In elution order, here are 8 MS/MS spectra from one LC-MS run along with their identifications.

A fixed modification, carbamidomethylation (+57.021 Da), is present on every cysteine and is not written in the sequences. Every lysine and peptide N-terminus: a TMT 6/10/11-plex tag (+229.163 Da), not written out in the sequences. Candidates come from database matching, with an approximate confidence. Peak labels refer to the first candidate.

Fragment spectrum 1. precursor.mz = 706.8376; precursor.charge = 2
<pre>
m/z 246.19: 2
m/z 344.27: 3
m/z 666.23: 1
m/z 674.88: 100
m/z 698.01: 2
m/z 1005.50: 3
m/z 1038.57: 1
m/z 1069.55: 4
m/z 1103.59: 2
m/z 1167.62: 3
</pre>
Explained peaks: y2 = 246.19, y9 = 1069.55, b1 = 344.27, b7 = 1038.57, b8 = 1167.62, precursor-H2O++ = 698.01
Ranking:
* NPAM[+15.9949]YSEEAR [probable, 90%]
Calculated monoisotopic mass: 1411.6605 Da
Precursor mass error: +0.1 ppm
Backbone bonds with an ion: 3 of 9
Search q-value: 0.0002
Species: Homo sapiens
Observed mass: 1411.661 Da

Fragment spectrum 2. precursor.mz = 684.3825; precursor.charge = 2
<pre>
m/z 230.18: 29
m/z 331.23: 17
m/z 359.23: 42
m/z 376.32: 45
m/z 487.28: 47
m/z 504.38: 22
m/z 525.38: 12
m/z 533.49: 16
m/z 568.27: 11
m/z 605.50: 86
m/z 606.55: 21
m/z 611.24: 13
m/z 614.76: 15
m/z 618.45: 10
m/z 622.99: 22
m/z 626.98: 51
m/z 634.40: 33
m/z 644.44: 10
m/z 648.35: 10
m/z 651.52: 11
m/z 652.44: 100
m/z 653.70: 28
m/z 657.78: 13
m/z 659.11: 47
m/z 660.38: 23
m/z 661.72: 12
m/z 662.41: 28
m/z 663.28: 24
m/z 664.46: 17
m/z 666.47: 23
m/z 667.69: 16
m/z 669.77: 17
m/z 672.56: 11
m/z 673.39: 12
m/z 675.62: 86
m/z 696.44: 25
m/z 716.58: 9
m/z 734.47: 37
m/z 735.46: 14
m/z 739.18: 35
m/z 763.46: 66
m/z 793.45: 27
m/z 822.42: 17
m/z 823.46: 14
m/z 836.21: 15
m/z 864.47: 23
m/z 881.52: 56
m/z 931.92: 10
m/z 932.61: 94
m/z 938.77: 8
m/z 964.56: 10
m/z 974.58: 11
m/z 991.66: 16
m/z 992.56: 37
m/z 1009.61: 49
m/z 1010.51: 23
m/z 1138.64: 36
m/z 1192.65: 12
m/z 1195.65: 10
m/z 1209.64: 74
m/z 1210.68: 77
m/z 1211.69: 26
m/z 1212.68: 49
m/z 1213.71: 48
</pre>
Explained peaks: y1 = 376.32, y2 = 504.38, y3 = 605.50, y4 = 734.47, y5 = 881.52, y6 = 1009.61, b1 = 359.23, b2 = 487.28, b3 = 634.40, b4 = 763.46, b5 = 864.47, b6 = 992.56, b6-H2O = 974.58, a1 = 331.23, a6 = 964.56, precursor-H2O++ = 675.62, y3 isotope = 606.55, y4 isotope = 735.46, y6 isotope = 1010.51
Ranking:
* EQFETQK [secure, 99%]
Calculated monoisotopic mass: 1366.7498 Da
Precursor mass error: +0.5 ppm
Backbone bonds with an ion: 6 of 6
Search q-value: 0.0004
Species: Homo sapiens
Observed mass: 1366.750 Da

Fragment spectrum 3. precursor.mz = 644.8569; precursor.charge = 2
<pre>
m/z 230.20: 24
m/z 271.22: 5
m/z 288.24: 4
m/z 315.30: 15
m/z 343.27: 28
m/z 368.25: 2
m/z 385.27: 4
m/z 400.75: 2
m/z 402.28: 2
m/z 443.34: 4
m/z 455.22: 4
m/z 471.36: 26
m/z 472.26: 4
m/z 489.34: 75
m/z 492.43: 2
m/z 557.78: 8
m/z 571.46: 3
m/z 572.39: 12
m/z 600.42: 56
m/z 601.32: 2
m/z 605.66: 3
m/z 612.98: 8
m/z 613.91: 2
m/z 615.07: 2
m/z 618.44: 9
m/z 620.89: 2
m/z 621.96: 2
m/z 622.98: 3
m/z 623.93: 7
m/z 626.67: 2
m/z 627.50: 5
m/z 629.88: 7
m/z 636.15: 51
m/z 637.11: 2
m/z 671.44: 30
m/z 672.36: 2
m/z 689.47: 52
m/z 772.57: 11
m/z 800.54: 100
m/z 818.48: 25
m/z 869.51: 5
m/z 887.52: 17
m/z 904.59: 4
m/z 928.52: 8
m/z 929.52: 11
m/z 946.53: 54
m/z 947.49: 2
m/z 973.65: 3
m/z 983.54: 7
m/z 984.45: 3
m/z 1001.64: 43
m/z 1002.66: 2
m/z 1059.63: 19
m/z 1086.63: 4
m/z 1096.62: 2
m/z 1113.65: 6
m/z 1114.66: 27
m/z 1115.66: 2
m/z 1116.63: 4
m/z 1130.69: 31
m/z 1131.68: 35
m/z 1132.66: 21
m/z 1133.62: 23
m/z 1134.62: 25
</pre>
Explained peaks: y2 = 288.24, y3 = 402.28, y4 = 489.34, y5 = 618.44, y6 = 689.47, y7 = 818.48, y8 = 946.53, b1 = 343.27, b2 = 471.36, b3 = 600.42, b4 = 671.44, b5 = 800.54, b6 = 887.52, b7 = 1001.64, b8 = 1114.66, y2-NH3 = 271.22, y3-NH3 = 385.27, y8-H2O = 928.52, y8-NH3 = 929.52, b6-H2O = 869.51, b7-H2O = 983.54, b8-H2O = 1096.62, a1 = 315.30, a2 = 443.34, a3 = 572.39, a5 = 772.57, a7 = 973.65, a8 = 1086.63, precursor-H2O++ = 636.15, y8 isotope = 947.49, b7 isotope = 1002.66, b8 isotope = 1115.66
Ranking:
* LQEAESNLR [secure, 99%]
Calculated monoisotopic mass: 1287.6986 Da
Precursor mass error: +0.5 ppm
Backbone bonds with an ion: 8 of 8
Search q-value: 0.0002
Species: Homo sapiens
Observed mass: 1287.699 Da

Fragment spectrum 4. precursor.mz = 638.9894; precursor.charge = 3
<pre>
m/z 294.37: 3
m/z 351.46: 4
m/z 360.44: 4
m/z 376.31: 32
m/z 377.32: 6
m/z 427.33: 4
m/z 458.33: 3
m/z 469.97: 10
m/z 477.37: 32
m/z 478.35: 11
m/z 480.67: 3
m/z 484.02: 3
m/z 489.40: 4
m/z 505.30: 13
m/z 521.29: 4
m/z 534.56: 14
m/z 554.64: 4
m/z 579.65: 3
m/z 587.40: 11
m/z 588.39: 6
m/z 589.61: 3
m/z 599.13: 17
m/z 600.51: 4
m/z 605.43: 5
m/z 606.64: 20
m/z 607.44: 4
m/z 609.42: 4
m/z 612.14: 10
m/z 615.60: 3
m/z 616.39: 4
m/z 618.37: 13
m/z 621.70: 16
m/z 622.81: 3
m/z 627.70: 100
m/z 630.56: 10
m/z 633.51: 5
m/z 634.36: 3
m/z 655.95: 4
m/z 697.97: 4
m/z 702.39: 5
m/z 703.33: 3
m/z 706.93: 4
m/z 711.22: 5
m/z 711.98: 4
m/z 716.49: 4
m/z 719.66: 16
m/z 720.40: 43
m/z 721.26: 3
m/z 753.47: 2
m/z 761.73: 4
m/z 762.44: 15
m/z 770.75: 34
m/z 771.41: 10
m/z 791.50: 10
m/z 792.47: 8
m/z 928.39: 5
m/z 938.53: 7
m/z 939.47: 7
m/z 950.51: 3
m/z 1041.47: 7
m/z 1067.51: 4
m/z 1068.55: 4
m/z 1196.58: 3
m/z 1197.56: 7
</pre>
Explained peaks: y1 = 376.31, y2 = 477.37, y3 = 605.43, y6++ = 489.40, b2 = 458.33, b3 = 587.40, b5 = 791.50, b6 = 938.53, b6++ = 469.97, b7 = 1067.51, b7++ = 534.56, b8 = 1196.58, b8++ = 599.13, b11++ = 770.75, a4 = 616.39, y4 or b10++ = 719.66, y1 isotope = 377.32, y2 isotope = 478.35
Ranking:
* DIEGFM[+15.9949]EENQTK [secure, 99%]
Calculated monoisotopic mass: 1913.9446 Da
Precursor mass error: +0.9 ppm
Backbone bonds with an ion: 9 of 11
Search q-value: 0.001
Species: Homo sapiens
Observed mass: 1913.946 Da

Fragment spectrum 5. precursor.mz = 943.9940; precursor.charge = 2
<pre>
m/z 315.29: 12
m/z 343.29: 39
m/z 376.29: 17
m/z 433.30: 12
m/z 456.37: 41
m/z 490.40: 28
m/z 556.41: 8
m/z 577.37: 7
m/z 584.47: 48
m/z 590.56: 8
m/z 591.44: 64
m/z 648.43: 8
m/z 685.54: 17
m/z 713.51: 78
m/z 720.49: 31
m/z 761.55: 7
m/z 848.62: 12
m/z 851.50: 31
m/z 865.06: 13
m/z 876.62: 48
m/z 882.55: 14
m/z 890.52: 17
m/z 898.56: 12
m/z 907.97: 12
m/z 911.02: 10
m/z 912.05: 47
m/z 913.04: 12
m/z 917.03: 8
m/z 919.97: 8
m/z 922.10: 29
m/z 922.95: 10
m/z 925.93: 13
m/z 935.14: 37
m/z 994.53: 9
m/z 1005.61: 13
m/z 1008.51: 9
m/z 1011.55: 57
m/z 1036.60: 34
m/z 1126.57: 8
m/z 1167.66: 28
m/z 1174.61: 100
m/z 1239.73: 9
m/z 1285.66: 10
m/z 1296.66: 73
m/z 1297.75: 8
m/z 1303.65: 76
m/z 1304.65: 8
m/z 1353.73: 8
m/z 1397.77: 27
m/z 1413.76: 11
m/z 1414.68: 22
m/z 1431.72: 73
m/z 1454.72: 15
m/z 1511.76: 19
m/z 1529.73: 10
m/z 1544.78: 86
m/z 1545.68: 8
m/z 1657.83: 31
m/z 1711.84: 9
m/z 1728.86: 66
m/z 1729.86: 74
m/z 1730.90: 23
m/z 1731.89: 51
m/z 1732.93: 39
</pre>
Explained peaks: y1 = 376.29, y2 = 433.30, y3 = 490.40, y4 = 591.44, y5 = 720.49, y6 = 851.50, y7 = 1011.55, y8 = 1174.61, y9 = 1303.65, y10 = 1431.72, y11 = 1544.78, b1 = 343.29, b2 = 456.37, b3 = 584.47, b4 = 713.51, b5 = 876.62, b6 = 1036.60, b7 = 1167.66, b8 = 1296.66, b9 = 1397.77, b10 = 1454.72, b11 = 1511.76, y7-NH3 = 994.53, y9-H2O = 1285.66, y10-H2O = 1413.76, y10-NH3 = 1414.68, a1 = 315.29, a3 = 556.41, a4 = 685.54, a5 = 848.62, precursor-H2O++ = 935.14, b8 isotope = 1297.75, y9 isotope = 1304.65, y11 isotope = 1545.68
Ranking:
* LLQEYCMETGGK [secure, 99%]
Calculated monoisotopic mass: 1885.9684 Da
Precursor mass error: +2.7 ppm
Backbone bonds with an ion: 11 of 11
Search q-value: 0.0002
Species: Homo sapiens
Observed mass: 1885.973 Da

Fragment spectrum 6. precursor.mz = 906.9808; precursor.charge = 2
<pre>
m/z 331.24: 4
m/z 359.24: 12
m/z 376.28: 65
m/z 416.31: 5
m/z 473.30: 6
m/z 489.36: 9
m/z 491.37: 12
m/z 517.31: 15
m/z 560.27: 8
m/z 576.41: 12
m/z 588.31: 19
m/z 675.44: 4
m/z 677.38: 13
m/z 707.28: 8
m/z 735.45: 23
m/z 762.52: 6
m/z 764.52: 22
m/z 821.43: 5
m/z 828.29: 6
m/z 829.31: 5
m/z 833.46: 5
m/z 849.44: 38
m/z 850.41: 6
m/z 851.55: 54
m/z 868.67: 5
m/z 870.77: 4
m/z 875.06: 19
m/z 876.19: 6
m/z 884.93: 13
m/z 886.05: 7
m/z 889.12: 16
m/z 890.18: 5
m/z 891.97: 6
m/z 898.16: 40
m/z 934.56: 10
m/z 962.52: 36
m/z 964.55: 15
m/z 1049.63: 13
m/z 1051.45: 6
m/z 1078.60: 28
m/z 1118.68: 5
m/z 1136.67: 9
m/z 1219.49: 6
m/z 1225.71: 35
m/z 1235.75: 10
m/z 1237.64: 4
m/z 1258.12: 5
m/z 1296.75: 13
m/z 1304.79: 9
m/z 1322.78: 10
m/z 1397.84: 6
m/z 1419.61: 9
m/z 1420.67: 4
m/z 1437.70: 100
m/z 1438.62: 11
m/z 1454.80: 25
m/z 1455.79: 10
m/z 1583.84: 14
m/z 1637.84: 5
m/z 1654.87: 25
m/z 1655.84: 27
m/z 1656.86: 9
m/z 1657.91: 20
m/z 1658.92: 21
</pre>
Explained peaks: y1 = 376.28, y2 = 491.37, y3 = 677.38, y4 = 764.52, y5 = 851.55, y6 = 964.55, y7 = 1078.60, y8 = 1225.71, y9 = 1296.75, y10 = 1397.84, y11 = 1454.80, b1 = 359.24, b2 = 416.31, b3 = 517.31, b4 = 588.31, b5 = 735.45, b6 = 849.44, b7 = 962.52, b8 = 1049.63, b9 = 1136.67, b10 = 1322.78, b11 = 1437.70, y2-H2O = 473.30, y5-H2O = 833.46, b9-H2O = 1118.68, b11-H2O = 1419.61, a1 = 331.24, a3 = 489.36, a4 = 560.27, a5 = 707.28, a6 = 821.43, a7 = 934.56, precursor-H2O++ = 898.16, b6 isotope = 850.41, b11 isotope = 1438.62, y11 isotope = 1455.79
Ranking:
* EGTAFNISSWDK [secure, 99%]
Calculated monoisotopic mass: 1811.9460 Da
Precursor mass error: +0.6 ppm
Backbone bonds with an ion: 11 of 11
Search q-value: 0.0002
Species: Homo sapiens
Observed mass: 1811.947 Da

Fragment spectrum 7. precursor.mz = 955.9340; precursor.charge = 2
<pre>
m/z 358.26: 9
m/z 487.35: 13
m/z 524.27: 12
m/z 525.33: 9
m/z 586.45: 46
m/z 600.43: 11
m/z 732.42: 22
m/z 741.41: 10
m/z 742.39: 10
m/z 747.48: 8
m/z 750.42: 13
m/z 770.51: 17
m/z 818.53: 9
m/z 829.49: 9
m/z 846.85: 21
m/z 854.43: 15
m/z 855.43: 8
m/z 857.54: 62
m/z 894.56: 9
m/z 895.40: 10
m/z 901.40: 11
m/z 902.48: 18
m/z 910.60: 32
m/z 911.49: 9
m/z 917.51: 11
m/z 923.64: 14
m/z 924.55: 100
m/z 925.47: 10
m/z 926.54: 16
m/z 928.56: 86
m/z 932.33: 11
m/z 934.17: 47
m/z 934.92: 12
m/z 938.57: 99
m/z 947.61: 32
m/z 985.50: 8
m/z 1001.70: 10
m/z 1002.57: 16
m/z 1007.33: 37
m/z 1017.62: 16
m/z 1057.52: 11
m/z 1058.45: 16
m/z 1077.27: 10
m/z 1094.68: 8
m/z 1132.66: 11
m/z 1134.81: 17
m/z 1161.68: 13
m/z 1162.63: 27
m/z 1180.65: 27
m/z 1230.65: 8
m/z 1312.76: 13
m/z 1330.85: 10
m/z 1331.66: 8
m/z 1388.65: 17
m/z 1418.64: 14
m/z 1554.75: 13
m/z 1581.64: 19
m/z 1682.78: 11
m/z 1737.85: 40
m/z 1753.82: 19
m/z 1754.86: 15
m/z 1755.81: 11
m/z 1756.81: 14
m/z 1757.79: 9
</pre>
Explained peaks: y4 = 524.27, y6 = 750.42, y7 = 910.60, y8 = 1057.52, b4 = 741.41, b5 = 854.43, b7 = 1161.68, y6-H2O = 732.42, b5 isotope = 855.43, y7 isotope = 911.49
Ranking:
* TYSCIFCPESFDR [probable, 90%]
Calculated monoisotopic mass: 1909.8542 Da
Precursor mass error: -0.4 ppm
Backbone bonds with an ion: 5 of 12
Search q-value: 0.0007
Species: Homo sapiens
Observed mass: 1909.853 Da

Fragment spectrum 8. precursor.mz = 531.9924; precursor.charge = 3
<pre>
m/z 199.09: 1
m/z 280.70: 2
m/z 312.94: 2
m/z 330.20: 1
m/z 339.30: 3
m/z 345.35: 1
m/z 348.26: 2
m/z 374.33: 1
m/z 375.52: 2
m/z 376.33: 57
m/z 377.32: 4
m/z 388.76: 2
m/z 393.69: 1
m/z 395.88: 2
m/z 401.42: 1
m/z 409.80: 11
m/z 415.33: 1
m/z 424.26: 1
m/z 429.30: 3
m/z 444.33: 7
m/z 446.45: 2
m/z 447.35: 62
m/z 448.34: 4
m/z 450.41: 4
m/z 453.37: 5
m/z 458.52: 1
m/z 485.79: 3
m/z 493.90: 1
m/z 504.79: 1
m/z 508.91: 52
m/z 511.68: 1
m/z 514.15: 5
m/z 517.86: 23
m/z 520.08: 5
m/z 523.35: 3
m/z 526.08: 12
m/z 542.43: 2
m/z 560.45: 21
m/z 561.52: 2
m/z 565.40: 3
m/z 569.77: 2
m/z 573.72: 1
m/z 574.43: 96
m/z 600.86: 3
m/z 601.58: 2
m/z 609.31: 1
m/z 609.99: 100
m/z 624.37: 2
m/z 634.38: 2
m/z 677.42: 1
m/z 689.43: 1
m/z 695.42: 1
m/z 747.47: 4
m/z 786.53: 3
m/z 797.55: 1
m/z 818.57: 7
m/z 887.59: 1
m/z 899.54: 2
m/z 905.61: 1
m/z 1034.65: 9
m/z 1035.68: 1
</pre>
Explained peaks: y1 = 376.33, y2 = 447.35, y3 = 560.45, b5 = 747.47, b6 = 818.57, b6++ = 409.80, b7 = 905.61, b7++ = 453.37, b8 = 1034.65, b8++ = 517.86, b9++ = 574.43, b10++ = 609.99, y2-H2O = 429.30, b7-H2O++ = 444.33, b8-H2O++ = 508.91, b9-H2O++ = 565.40, b10-H2O++ = 600.86, precursor-H2O+++ = 526.08, y1 isotope = 377.32, y2 isotope = 448.34, y3 isotope = 561.52, b8 isotope = 1035.68
Ranking:
* LSGFIASELAK [secure, 99%]
Calculated monoisotopic mass: 1592.9543 Da
Precursor mass error: +0.6 ppm
Backbone bonds with an ion: 6 of 10
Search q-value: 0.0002
Species: Homo sapiens
Observed mass: 1592.955 Da

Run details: The specimen is from Homo sapiens. The sample: run type: fraction series; strain: Jurkat; material: cells; health: T-cell acute lymphoblastic leukemia cell line; time: 4 hours; tmt channels: vehicle (DMSO) x3, ALV1 1 µM, ALV2 1 µM; fraction: 24. Digested with trypsin. Acquisition: CID on Orbitrap Fusion Lumos. The fragment scans are low resolution (about ±0.5 m/z).